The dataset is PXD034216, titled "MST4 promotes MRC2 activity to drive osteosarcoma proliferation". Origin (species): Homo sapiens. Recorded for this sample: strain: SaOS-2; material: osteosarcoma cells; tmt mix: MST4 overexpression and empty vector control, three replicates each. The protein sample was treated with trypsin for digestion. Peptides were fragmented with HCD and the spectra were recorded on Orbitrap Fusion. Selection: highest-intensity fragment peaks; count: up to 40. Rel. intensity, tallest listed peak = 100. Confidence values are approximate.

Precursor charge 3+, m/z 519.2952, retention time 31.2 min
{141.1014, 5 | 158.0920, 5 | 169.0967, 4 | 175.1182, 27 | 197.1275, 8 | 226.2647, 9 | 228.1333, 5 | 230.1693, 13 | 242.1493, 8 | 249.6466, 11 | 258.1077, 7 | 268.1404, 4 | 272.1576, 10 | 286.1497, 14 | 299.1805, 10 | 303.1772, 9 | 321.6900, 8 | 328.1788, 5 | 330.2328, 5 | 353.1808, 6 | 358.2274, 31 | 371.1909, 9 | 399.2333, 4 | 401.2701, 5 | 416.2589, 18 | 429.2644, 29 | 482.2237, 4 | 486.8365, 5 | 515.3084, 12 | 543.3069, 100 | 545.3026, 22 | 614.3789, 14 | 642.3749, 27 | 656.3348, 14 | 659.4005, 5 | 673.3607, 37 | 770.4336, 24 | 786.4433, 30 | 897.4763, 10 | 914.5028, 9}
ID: [TMT6plex]-QANVQIQEIQR 99%
Mods: a TMT 6/10/11-plex tag on the N-terminus | Molecular formula: C63[13C]4H115N20[15N]O21 | Calculated mass: 1554.8681 Da | Precursor mass error: -2.8 ppm | Share of listed intensity explained: 86% | Source protein: LINE-1 retrotransposable element ORF1 protein (L1RE1, Q9UN81) | Protein positions: 192-202 | Taxon: Homo sapiens | Order taken from the database: none
Matched peaks:
{141.1014, 5 n/a | 158.0920, 5 y1-NH3 | 169.0967, 4 n/a | 175.1182, 27 y1 | 197.1275, 8 n/a | 226.2647, 9 n/a | 228.1333, 5 int(VQ) | 230.1693, 13 cleaved tag | 242.1493, 8 int(QI) | 249.6466, 11 n/a | 258.1077, 7 int(QE) | 268.1404, 4 n/a | 272.1576, 10 n/a | 286.1497, 14 y2-NH3 | 299.1805, 10 n/a | 303.1772, 9 y2 | 321.6900, 8 n/a | 328.1788, 5 y5-H2O^2+ | 330.2328, 5 a1 | 353.1808, 6 int(IQE-H2O) | 358.2274, 31 b1 | 371.1909, 9 int(IQE) | 399.2333, 4 y3-NH3 | 401.2701, 5 a2 | 416.2589, 18 y3 | 429.2644, 29 b2 | 482.2237, 4 n/a | 486.8365, 5 n/a | 515.3084, 12 a3 | 543.3069, 100 b3 | 545.3026, 22 y4 | 614.3789, 14 a4 | 642.3749, 27 b4 | 656.3348, 14 y5-NH3 | 659.4005, 5 n/a | 673.3607, 37 y5 | 770.4336, 24 b5 | 786.4433, 30 y6 | 897.4763, 10 y7-NH3 | 914.5028, 9 y7}